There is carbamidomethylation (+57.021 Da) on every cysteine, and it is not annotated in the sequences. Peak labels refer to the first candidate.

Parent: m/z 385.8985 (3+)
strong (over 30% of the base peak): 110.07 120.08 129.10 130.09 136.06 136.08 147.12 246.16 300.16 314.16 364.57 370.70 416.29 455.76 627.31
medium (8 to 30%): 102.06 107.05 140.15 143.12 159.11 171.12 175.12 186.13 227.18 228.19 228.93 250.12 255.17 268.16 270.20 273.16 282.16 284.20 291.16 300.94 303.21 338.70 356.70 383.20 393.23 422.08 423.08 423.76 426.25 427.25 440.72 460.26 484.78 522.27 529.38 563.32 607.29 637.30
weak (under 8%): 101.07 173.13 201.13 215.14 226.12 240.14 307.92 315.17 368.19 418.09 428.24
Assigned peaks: {"y1": 147.12, "y3": 303.21, "y4": 416.29, "y5": 529.38, "b5": 627.31, "b5++": 314.16, "b6++": 370.70, "b7++": 427.25, "b8++": 455.76, "y1-H2O": 129.10, "y1-NH3": 130.09, "b2-NH3++": 120.08, "b4-CH4SO": 426.25, "b5-CH4SO": 563.32, "a2": 228.19, "parent-CH4SO+++": 364.57, "int LLG": 284.20, "imm(H)": 110.07}
Putative IDs:
- RVM[+15.9949]SHLLGVK (confident)
Formula: C50H90N16O13S; Theoretical neutral mass: 1154.6594 Da; Precursor mass error: +12.3 ppm; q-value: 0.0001; Organism: Carnobacterium maltaromaticum

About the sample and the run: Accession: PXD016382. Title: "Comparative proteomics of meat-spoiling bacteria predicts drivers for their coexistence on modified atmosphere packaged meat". Recorded for this sample: material: bacterial cells; medium: meat simulation medium; time: exponential growth phase. Digestion was done with trypsin. The instrument was Q Exactive HF-X, and the fragmentation method was HCD.